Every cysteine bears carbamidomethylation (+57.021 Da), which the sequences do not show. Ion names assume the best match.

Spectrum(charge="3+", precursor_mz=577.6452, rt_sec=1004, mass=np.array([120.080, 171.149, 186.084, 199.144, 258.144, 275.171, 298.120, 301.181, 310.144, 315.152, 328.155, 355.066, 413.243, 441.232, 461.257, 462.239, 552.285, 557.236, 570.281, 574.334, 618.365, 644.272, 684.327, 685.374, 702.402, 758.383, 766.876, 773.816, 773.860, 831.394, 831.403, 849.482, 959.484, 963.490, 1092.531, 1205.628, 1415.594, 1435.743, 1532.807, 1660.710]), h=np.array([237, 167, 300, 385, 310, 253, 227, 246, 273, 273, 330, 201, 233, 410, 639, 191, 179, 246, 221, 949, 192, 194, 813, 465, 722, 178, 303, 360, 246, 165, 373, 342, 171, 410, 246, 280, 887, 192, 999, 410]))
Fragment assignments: 275.171 = y2; 461.257 = y3; 574.334 = y4; 702.402 = y5; 963.490 = y7; 1092.531 = y8; 1205.628 = y9; 1435.743 = y11; 766.876 = y12++; 199.144 = b2; 258.144 = y2-NH3; 685.374 = y5-NH3; 758.383 = y12-NH3++; 171.149 = a2; 441.232 = internal PTEI; 120.080 = F immonium
Possible peptides: {"VVPTEIENFQIWQK": "99%"}
Mods: none | Molecular formula: C81H123N19O23 | Calculated monoisotopic mass: 1729.9039 Da | Precursor error: +5.7 ppm | Matched intensity: 43% | Backbone bonds with an ion: 9 of 13

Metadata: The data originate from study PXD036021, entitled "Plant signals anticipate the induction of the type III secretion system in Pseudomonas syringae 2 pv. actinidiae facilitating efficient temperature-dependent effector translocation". This sample is of Pseudomonas syringae origin. The peptides come from proteins digested with trypsin. The mass spectrometer used for acquisition was TripleTOF 5600.